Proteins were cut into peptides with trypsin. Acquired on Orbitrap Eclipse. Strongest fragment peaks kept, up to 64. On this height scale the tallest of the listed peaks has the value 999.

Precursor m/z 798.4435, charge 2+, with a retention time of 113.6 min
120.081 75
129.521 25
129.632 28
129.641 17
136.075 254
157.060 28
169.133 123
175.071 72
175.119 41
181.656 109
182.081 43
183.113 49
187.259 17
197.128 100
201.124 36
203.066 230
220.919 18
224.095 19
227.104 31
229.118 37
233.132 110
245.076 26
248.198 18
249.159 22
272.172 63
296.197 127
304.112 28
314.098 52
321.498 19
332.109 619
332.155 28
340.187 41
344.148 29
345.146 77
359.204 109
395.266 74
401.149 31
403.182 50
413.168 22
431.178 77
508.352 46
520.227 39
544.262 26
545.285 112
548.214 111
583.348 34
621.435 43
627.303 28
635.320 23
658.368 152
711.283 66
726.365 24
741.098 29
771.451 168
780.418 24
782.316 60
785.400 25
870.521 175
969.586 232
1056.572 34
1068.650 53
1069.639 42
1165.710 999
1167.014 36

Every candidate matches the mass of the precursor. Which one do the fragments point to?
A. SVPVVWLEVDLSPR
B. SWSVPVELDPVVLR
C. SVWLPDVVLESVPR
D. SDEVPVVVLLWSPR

Candidate D, SDEVPVVVLLWSPR. Matched b and y ions per candidate: 3 for A, 1 for B, 2 for C and 15 for D.

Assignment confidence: 0.99
Peak assignments:
ion	m/z
int VP-28	169.133
a2	175.071
y1	175.119
int VP	197.128
int EV-28	201.124
b2	203.066
int EV	229.118
int DE	245.076
y2	272.172
int VPV	296.197
a3	304.112
b3-18	314.098
b3	332.109
int DEV	344.148
y3	359.204
int VPVV	395.266
a4	403.182
b4-18	413.168
b4	431.178
int PVVVL	508.352
y4	545.285
int PVVVLL	621.435
b6	627.303
y5	658.368
b7	726.365
y6	771.451
y7	870.521
y8	969.586
y9	1068.650
y10	1165.710